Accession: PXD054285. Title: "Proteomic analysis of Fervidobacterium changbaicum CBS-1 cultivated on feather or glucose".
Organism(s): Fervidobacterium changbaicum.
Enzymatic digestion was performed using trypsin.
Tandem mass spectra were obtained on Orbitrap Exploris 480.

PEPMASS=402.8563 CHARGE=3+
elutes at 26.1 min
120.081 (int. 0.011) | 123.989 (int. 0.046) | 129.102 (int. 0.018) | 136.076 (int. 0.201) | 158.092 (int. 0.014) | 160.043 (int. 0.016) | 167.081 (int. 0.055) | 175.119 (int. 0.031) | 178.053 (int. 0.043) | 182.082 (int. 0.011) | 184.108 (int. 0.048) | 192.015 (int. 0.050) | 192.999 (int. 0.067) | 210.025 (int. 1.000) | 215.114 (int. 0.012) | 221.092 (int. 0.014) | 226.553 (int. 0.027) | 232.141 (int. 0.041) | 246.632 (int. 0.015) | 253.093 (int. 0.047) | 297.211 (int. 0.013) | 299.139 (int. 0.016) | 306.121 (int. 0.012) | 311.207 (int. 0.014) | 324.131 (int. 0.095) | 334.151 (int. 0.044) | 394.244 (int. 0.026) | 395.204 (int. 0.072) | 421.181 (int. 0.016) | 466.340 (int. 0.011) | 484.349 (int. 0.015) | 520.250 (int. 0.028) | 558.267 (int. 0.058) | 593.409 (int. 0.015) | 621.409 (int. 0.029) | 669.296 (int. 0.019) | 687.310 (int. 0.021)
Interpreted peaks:
175.119  y1
232.141  y2
395.204  y3
558.267  y4
687.310  y5
253.093  b2
324.131  b3
421.181  b4
520.250  b5
158.092  y1-NH3
215.114  y2-NH3
669.296  y5-H2O
306.121  b3-H2O
136.076  imm. Y
Sequences that fit:
* DHAPVEYYGR (99%)
Mods: none | Formula: C54H75N15O17 | Precursor error: +0.4 ppm | Share of listed intensity explained: 29% | Backbone bonds with an ion: 8 of 9 | Source protein: 3-methyl-2-oxobutanoate dehydrogenase subunit VorB (CBS1_01015, A0ABX5QPV0) | Location: 323-332 | Species: Fervidobacterium changbaicum | Measured neutral mass: 1205.547 Da | Order taken from the database: D1-H2